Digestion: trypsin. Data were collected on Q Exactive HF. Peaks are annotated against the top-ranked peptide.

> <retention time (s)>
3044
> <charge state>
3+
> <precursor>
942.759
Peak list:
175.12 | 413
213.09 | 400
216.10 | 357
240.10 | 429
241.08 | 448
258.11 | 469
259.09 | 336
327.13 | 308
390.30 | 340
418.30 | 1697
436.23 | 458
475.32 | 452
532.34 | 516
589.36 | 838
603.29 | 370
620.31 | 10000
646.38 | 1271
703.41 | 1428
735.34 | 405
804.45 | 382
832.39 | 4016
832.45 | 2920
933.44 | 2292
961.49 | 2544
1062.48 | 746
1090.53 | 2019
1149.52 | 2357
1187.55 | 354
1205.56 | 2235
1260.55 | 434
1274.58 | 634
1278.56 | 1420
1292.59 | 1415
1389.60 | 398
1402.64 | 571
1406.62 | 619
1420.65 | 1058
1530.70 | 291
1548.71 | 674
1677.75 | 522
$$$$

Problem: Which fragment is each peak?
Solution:
175.12	y(1)
436.23	y(4)
620.31	y(6)
735.34	y(7)
832.39	y(8)
933.44	y(9)
1062.48	y(10)
1149.52	y(11)
1278.56	y(12)
1406.62	y(13)
418.30	b(1)
475.32	b(2)
532.34	b(3)
589.36	b(4)
646.38	b(5)
703.41	b(6)
832.45	b(7)
961.49	b(8)
1090.53	b(9)
1205.56	b(10)
1292.59	b(11)
1420.65	b(12)
1548.71	b(13)
1677.75	b(14)
603.29	y(6)-NH3
1260.55	y(12)-H2O
1389.60	y(13)-NH3
1187.55	b(10)-H2O
1274.58	b(11)-H2O
1402.64	b(12)-H2O
1530.70	b(13)-H2O
390.30	a(1)
804.45	a(7)
213.09	int PD
216.10	int SQ
240.10	int QE-H2O
241.08	int EE-H2O
258.11	int QE
259.09	int EE

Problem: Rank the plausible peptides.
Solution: (+304.21)-IGGGGGEEEDSQQESETPDPSGGFR, near certain